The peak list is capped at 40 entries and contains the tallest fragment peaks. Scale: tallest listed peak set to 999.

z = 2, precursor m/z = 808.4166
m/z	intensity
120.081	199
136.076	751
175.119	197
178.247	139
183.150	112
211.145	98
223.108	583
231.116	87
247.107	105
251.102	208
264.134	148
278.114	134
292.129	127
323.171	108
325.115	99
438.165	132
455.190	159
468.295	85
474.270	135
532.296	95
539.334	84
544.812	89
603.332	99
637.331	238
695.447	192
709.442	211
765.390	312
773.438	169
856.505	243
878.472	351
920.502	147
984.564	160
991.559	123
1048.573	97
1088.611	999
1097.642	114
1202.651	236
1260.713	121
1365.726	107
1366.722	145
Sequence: QYYLQFGIAPM[Oxidation]IR (99%)
PTMs: oxidation on M11 | Chemical formula: C76H114N18O19S | Mass error: -2.6 ppm | Backbone bonds with an ion: 8 of 12 | Species: Moorella thermoacetica
Labelled peaks:
120.081	199	immonium F
136.076	751	immonium Y
175.119	197	y1+
178.247	139	?
183.150	112	?
211.145	98	?
223.108	583	?
231.116	87	?
247.107	105	?
251.102	208	?
264.134	148	a2+
278.114	134	?
292.129	127	b2+
323.171	108	?
325.115	99	?
438.165	132	b3-NH3+
455.190	159	b3+
468.295	85	y4-CH4SO+
474.270	135	?
532.296	95	y4+
539.334	84	y5-CH4SO+
544.812	89	?
603.332	99	y5+
637.331	238	?
695.447	192	?
709.442	211	y7-CH4SO+
765.390	312	?
773.438	169	y7+
856.505	243	y8-CH4SO+
878.472	351	?
920.502	147	y8+
984.564	160	y9-CH4SO+
991.559	123	?
1048.573	97	y9+
1088.611	999	?
1097.642	114	?
1202.651	236	?
1260.713	121	y11-CH4SO+
1365.726	107	?
1366.722	145	?

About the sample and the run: The sample was prepared from Moorella thermoacetica ATCC 39073. Recorded for this sample: strain: ATCC 39073. Protein cleavage by trypsin. Run on Orbitrap Fusion Lumos, fragmented with HCD.